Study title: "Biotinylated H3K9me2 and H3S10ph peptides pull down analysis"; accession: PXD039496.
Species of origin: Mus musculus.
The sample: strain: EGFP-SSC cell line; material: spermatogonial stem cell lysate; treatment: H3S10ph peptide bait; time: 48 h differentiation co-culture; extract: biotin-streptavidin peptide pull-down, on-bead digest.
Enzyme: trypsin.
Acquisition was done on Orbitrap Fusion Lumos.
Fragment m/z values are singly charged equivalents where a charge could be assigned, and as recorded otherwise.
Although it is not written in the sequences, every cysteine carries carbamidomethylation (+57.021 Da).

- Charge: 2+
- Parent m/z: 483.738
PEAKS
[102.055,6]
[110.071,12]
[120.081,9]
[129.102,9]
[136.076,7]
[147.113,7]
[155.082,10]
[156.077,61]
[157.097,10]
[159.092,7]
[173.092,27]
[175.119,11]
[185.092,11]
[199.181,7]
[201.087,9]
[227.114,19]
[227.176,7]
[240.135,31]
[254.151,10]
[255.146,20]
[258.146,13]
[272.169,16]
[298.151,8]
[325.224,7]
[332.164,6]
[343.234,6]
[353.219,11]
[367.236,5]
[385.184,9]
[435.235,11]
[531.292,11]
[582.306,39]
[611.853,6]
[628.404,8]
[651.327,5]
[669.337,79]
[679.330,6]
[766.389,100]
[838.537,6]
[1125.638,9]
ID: AEPSFYPR (99%)
Mods: none; Chemical formula: C45H63N11O13; Calculated monoisotopic mass: 965.4607 Da; Intensity explained: 55%; Bond coverage: 6 of 7; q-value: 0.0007; Species: Mus musculus; Order taken from the database: A1-E2
Marked peaks: Imm-E at 102.055, Imm-F at 120.081, Imm-Y at 136.076, internal PS-CO at 157.097, a2 at 173.092, y1 at 175.119, internal PS at 185.092, b2 at 201.087, y2-NH3 at 255.146, y2 at 272.169, y3 at 435.235, y4 at 582.306, y5-H2O at 651.327, y5 at 669.337, y6 at 766.389